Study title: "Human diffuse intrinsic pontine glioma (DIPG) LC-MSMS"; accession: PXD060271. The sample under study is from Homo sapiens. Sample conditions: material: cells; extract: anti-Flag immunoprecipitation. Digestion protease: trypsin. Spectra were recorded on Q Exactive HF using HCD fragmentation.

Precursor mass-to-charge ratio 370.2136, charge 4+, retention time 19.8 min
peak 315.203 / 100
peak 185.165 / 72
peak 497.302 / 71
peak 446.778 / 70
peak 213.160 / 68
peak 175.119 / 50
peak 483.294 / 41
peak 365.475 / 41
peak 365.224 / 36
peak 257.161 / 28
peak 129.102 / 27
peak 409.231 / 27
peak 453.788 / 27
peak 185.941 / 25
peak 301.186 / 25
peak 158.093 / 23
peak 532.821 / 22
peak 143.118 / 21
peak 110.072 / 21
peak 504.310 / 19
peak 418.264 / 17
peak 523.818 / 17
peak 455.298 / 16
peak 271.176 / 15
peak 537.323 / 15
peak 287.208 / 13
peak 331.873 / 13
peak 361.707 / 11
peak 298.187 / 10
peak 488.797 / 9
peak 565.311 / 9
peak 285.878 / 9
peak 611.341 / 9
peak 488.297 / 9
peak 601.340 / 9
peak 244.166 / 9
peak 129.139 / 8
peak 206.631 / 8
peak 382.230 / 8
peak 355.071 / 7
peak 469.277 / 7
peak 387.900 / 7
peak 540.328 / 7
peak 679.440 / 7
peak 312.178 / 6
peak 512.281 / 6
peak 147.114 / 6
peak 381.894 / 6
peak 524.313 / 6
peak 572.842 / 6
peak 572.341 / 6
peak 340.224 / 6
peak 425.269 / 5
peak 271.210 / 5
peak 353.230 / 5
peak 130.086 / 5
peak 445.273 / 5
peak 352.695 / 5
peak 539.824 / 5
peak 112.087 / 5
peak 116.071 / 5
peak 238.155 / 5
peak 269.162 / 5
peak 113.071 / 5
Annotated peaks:
147.114 → y_1
244.166 → y_2
315.203 → y_3
206.631 → y_4++
469.277 → y_5
483.294 → b_5
129.102 → y_1-H2O
130.086 → y_1-NH3
312.178 → y_7-H2O++
143.118 → a_2
455.298 → a_5
Best candidate: VAALQTVGPTAGPAPK
Confidence: probable, 90%
Molecular formula: C66H112N18O20
Error: -3.2 ppm
Backbone bonds with an ion: 6 of 15
From protein: Uncharacterized protein KIAA2013 (KIAA2013, Q8IYS2)
Neutral mass: 1476.825 Da